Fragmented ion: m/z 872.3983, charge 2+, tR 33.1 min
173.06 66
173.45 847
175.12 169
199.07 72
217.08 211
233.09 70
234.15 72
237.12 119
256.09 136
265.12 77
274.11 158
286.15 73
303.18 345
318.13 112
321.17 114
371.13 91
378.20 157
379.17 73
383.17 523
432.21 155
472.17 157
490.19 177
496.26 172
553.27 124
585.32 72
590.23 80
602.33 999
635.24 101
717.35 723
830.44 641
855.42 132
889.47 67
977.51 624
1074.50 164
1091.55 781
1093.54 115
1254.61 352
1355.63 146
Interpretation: GDTDTYNFLDGLEQR
Confidence: 0.99
PTMs: none; Chemical formula: C74H110N20O29; Error: +4.2 ppm; Backbone bonds with an ion: 11 of 14; Source protein: Autotransporter beta-domain protein (HMPREF0397_0697, D5RBW2); Residues: 1849-1863; Measured neutral mass: 1742.782 Da; Stretches of unproven order: G1-D2, D4-T5, G11-L12
Interpreted peaks: 173.06 b2; 175.12 y1; 199.07 internal DT-H2O; 217.08 internal DT; 256.09 b3-H2O; 274.11 b3; 286.15 y2-NH3; 303.18 y2; 318.13 internal TDT; 371.13 b4-H2O; 432.21 y3; 472.17 b5-H2O; 602.33 y5; 635.24 b6-H2O; 717.35 y6; 830.44 y7; 977.51 y8; 1091.55 y9; 1254.61 y10

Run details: The biological material was derived from Fusobacterium nucleatum subsp. nucleatum ATCC 23726. Recorded for this sample: strain: ATCC 23726. The enzyme used for digestion was trypsin. Fragmentation: HCD; instrument: Orbitrap Fusion.